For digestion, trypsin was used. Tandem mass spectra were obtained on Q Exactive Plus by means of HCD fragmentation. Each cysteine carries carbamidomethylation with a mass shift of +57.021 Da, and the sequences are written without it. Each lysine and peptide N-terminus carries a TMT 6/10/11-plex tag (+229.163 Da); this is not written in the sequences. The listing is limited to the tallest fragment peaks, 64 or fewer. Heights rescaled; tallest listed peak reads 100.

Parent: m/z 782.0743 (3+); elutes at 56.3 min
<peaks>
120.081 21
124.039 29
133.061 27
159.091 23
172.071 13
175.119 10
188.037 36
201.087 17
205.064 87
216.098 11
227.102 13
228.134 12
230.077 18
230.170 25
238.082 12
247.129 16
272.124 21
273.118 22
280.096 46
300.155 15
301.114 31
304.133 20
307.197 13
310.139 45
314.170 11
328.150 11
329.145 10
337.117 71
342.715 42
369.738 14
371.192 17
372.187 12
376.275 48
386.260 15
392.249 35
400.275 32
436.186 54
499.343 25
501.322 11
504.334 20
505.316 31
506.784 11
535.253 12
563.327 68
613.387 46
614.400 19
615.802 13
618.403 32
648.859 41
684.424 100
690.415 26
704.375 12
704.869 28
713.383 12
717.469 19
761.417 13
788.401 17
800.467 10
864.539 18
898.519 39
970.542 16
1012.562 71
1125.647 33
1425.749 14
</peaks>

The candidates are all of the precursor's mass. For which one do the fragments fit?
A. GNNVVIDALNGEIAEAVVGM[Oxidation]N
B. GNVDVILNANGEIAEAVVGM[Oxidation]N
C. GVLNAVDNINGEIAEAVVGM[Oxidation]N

Candidate C. Totals of matched b and y ions: 8 for A, 7 for B and 13 for C.

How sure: very strong
Assignments: {"684.424": "b5", "337.117": "y3", "1012.562": "b8", "436.186": "y4", "280.096": "y2", "613.387": "b4", "898.519": "b7", "1125.647": "b9", "301.114": "int(NGE)", "133.061": "y1", "499.343": "b3", "230.170": "tag ion", "273.118": "y3-CH4SO", "272.124": "int(AEA)", "304.133": "int(VGM[Oxidation])", "371.192": "int(GEIA)", "386.260": "b2", "300.155": "int(GEI)", "1425.749": "b12", "372.187": "y4-CH4SO", "535.253": "y5", "216.098": "y2-CH4SO", "314.170": "int(EIA)", "329.145": "int(VDN)"}